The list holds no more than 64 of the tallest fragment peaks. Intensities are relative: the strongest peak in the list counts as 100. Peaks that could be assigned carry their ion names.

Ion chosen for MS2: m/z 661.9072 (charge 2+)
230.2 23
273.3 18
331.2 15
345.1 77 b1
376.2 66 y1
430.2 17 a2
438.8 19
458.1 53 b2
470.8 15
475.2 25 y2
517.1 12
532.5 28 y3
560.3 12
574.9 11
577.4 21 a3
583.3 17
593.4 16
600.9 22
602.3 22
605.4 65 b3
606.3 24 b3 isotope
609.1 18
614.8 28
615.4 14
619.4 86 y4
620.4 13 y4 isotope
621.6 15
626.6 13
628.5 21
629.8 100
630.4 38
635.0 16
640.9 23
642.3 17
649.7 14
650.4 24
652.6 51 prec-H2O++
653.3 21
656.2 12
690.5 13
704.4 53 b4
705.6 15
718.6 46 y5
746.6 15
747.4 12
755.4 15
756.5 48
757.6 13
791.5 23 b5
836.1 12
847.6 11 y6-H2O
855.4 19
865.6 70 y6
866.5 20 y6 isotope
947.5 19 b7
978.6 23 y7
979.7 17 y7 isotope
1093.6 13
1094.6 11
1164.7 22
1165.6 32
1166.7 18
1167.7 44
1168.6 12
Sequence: (tmt)-DIFVSGVK(tmt)
Match probability: 99%
Modified residues: a TMT 6/10/11-plex tag on the N-terminus and a TMT 6/10/11-plex tag on K8
Theoretical neutral mass: 1321.8011 Da
Precursor mass error: -1.0 ppm
Intensity explained: 48%
Backbone bonds with an ion: 7 of 7
Protein: S-adenosyl-L-methionine-dependent tRNA 4-demethylwyosine synthase TYW1 (TYW1, Q9NV66)
Position in protein: 73-80
Organism: Homo sapiens
Residues the ladder does not order: none

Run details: The origin of the sample is Homo sapiens. The protease used was trypsin. The measurements used Orbitrap Fusion as the mass spectrometer and CID for fragmentation. Fragment m/z values are accurate only to about 0.5.